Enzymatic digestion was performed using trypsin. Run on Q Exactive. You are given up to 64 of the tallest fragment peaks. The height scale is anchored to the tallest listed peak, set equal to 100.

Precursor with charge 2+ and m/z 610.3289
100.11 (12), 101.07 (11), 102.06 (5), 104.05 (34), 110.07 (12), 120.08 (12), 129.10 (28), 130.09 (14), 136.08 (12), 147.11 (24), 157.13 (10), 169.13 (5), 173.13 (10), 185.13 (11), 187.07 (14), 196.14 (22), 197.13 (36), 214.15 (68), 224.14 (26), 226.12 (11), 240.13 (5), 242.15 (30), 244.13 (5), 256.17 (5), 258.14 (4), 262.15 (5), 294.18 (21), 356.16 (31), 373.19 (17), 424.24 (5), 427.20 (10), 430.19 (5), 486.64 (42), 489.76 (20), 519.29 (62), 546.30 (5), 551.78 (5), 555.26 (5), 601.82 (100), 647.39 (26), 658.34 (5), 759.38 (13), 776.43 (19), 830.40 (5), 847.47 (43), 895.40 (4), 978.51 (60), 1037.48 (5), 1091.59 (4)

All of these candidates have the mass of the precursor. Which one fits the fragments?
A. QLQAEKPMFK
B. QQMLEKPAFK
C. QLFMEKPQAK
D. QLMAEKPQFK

D, that is, QLMAEKPQFK.

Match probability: 99%
Peak assignments: a1 at 101.07, E immonium at 102.06, M immonium at 104.05, F immonium at 120.08, y1-H2O at 129.10, y1-NH3 at 130.09, y1 at 147.11, a2 at 214.15, b2-H2O at 224.14, int. PQ at 226.12, int. EK-H2O at 240.13, b2 at 242.15, int. EK at 258.14, y2 at 294.18, b3-NH3 at 356.16, b3 at 373.19, y7²⁺ at 424.24, b4-NH3 at 427.20, y8²⁺ at 489.76, y4 at 519.29, y9²⁺ at 546.30, b5-H2O at 555.26, precursor-NH3²⁺ at 601.82, y5 at 647.39, y6 at 776.43, y7 at 847.47, y8 at 978.51, y9 at 1091.59